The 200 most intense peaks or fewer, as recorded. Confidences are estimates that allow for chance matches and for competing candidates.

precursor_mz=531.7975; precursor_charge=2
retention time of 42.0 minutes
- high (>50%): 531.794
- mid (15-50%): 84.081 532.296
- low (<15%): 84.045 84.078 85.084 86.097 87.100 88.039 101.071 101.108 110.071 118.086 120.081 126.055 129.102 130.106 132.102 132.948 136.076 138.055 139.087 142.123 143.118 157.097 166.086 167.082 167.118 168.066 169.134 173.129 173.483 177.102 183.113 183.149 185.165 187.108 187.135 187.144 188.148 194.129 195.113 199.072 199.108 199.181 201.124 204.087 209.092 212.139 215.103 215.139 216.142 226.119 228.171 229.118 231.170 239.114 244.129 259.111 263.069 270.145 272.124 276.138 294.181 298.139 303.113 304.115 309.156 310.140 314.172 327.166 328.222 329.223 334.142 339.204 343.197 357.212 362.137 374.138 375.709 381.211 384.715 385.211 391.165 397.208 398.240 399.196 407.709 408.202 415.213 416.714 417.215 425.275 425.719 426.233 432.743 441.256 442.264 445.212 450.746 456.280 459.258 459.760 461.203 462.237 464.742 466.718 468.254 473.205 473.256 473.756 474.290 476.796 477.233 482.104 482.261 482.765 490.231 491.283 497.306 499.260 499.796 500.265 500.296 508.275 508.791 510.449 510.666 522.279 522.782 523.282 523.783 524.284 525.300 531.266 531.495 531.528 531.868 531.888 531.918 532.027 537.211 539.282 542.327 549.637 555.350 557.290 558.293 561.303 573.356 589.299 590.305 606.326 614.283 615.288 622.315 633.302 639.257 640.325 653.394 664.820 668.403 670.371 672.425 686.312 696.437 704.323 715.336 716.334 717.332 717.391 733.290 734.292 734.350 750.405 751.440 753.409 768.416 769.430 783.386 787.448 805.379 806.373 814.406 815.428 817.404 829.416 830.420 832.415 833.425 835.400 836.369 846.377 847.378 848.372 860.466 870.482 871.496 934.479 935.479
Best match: KM(+15.99)DVVKDLV - 0.99
Mods: oxidation on M2; Theoretical neutral mass: 1061.5791 Da; Error: +1.3 ppm; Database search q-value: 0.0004; Source protein: Protein SCAI (SCAI, Q8N9R8); Protein positions: 194-202; Observed mass: 1061.580 Da; Residues whose order the peaks leave open: none
Assignments:
84.081: immonium K-NH3
85.084: immonium K-NH3 iso1
86.097: immonium L/I
87.100: immonium L/I iso1
88.039: immonium D
101.108: a1
118.086: y1
212.139: b2-CH4SO
231.170: y2
259.111: b2-NH3
276.138: b2
314.172: internal-DVV
327.166: b3-CH4SO
343.197: internal-VKD
357.212: internal-KDL
362.137: internal-M(+15.99)DV
374.138: b3-NH3
391.165: b3
407.709: b7-H2O 2+
408.202: b7-NH3 2+
416.714: b7 2+
417.215: b7 2+ iso1
426.233: b4-CH4SO
442.264: internal-DVVK
456.280: y4-H2O
461.203: internal-M(+15.99)DVV
462.237: a4
464.742: b8-NH3 2+
473.205: b4-NH3
473.256: b8 2+
473.756: b8 2+ iso1
474.290: y4
490.231: b4
499.796: prec-CH4SO 2+
500.296: prec-CH4SO 2+ iso1
525.300: b5-CH4SO
531.794: prec 2+
555.350: y5-H2O
561.303: a5
573.356: y5
589.299: b5
590.305: b5 iso1
653.394: b6-CH4SO
672.425: y6
717.391: b6
769.430: y7-H2O
787.448: y7
814.406: b7-H2O
832.415: b7
833.425: b7 iso1
934.479: y8
935.479: y8 iso1

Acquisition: Sample from Homo sapiens. Sample details: run type: fraction series; strain: SK-N-MC expressing HLA-A*02:01; material: cells; health: Ewing sarcoma; treatment: interferon gamma; dose: 100 IU/mL; time: 24 h; extract: HLA class I peptides (bb7.2 immunoprecipitation); fraction: 10. The workflow contained no protease digestion step. These are HCD spectra acquired on Orbitrap Fusion.